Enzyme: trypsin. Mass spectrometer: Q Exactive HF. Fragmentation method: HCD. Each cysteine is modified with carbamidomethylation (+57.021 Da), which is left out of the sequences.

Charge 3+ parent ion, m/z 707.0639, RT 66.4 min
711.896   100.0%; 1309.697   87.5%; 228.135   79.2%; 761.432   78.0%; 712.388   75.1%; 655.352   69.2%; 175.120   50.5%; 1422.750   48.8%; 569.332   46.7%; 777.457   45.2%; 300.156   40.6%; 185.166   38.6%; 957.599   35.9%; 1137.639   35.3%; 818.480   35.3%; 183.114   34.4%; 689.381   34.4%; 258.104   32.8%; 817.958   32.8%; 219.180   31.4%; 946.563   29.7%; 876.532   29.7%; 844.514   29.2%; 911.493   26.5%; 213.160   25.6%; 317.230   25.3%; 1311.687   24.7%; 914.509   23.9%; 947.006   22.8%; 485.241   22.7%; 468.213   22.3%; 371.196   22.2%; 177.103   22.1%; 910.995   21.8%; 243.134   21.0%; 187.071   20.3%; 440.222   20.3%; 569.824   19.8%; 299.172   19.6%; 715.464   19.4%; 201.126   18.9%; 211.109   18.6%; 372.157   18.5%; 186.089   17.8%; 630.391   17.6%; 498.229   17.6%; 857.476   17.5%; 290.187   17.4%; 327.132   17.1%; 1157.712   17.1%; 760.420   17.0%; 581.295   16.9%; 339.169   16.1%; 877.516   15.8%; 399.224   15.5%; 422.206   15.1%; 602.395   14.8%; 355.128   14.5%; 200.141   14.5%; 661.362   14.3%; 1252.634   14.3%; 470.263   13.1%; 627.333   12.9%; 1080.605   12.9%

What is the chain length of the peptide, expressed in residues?
Peptide length = 20 residues.

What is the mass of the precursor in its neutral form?
The calculation (m/z − 1.00728) × 3 returns 2118.170 Da.

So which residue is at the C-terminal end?
Arginine (R)

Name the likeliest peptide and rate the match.
LNAGEIVIGDGGFVFALEK(me)R
Confidence: 0.90

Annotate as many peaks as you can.
y1 (175.120), internal IV-CO (185.166), internal NA (186.089), internal GE (187.071), a2 (200.141), b2-NH3 (211.109), internal IV (213.160), b2 (228.135), internal EI (243.134), b3 (299.172), internal GEI (300.156), y2 (317.230), b4-NH3 (339.169), internal AGEI (371.196), internal GEIV (399.224), b5-NH3 (468.213), b5 (485.241), y10^2+ (569.332), b6-NH3 (581.295), y5 (630.391), y12^2+ (655.352), y13^2+ (711.896), y6-NH3 (760.420), y14^2+ (761.432), y6 (777.457), y15^2+ (817.958), y7 (876.532), y17^2+ (910.995), y17^2+ iso1 (911.493), y9 (1080.605), y10 (1137.639), y12 (1309.697), y13 (1422.750)

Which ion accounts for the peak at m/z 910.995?
The annotation at m/z 910.995 is y17^2+, which stands for the last 17 residues (GEIVIGDGGFVFALEKR), charge 2+.

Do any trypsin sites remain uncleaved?
None were missed.

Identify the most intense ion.
m/z: 711.896 | Ion: y13^2+ | Description: the last 13 residues (IGDGGFVFALEKR), charge 2+